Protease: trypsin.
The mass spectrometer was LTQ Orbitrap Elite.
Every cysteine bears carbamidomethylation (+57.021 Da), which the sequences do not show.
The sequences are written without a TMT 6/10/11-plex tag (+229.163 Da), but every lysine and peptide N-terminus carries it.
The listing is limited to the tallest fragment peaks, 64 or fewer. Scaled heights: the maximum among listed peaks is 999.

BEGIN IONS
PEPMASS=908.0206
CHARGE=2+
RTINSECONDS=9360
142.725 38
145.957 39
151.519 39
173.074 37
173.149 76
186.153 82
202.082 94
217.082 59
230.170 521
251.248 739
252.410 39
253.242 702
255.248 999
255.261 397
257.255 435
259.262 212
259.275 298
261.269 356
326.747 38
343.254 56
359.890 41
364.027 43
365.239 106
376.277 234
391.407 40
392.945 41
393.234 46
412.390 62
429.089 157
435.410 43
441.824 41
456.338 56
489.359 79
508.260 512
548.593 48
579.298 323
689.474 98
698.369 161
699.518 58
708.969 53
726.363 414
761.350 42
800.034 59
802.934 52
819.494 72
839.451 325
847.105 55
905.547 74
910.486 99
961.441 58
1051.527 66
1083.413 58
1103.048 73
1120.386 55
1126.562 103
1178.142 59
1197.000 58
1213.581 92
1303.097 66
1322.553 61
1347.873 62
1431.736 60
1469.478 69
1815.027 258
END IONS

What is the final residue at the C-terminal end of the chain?
K (lysine).

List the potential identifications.
YDAFLASESLIK
How sure: firm

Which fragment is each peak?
[(230.170, "intact tag"), (365.239, "a(1)"), (376.277, "y(1)"), (393.234, "b(1)"), (489.359, "y(2)"), (508.260, "b(2)"), (579.298, "b(3)"), (689.474, "y(4)"), (698.369, "a(4)"), (726.363, "b(4)"), (839.451, "b(5)"), (905.547, "y(6)"), (910.486, "b(6)"), (1126.562, "b(8)"), (1213.581, "b(9)"), (1815.027, "parent")]

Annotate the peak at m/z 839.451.
The annotation at m/z 839.451 is b(5), which stands for the first 5 residues (YDAFL), charge 1+.

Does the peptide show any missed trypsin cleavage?
It has none.

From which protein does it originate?
Ribosomal protein (A0A3Q2CH23), residues 106 to 117.

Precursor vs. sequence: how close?
The computed m/z is 908.0188; the error is therefore +1.9 ppm.